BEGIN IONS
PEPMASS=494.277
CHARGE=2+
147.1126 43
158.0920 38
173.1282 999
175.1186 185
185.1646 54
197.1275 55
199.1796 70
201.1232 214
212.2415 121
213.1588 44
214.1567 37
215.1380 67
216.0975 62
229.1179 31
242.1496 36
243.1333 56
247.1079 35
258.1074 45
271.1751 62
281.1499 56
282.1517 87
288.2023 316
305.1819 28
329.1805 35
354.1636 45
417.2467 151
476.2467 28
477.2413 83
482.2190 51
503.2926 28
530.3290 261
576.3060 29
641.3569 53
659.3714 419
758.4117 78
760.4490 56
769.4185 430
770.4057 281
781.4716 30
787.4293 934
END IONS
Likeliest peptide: SIQELELR (almost certain, 99%)
Modified residues: none
Cleavages seen: 6 of 7
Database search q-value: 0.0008
Termini: one end was not made by the enzyme
Order not shown by the fragments: S1-I2
Fragment assignments:
173.13 → a(2)
787.43 → y(6)
769.42 → y(6)-H2O
659.37 → y(5)
288.20 → y(2)
770.41 → y(6)-NH3
530.33 → y(4)
201.12 → b(2)
175.12 → y(1)
417.25 → y(3)
215.14 → internal EL-CO
271.18 → y(2)-NH3
243.13 → internal EL
641.36 → y(5)-H2O
258.11 → internal QE
158.09 → y(1)-NH3
214.16 → internal IQ-CO
242.15 → internal IQ
329.18 → b(3)

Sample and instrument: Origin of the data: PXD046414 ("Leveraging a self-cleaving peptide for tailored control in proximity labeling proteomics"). Taxon: Homo sapiens. Dox induction 24 h, 50 µM biotin 1 h; RIPA lysis, streptavidin Sepharose pull-down, on-bead trypsin digest; nanoLC on Aurora C18 column, Q Exactive HF, DDA top-12. Sample details: material: cells; extract: streptavidin pull-down of biotinylated proteins. The proteins were cleaved with trypsin. MS used: Q Exactive HF. The peak lists were processed by MaxQuant, which moves fragments of known charge to their 1+ m/z.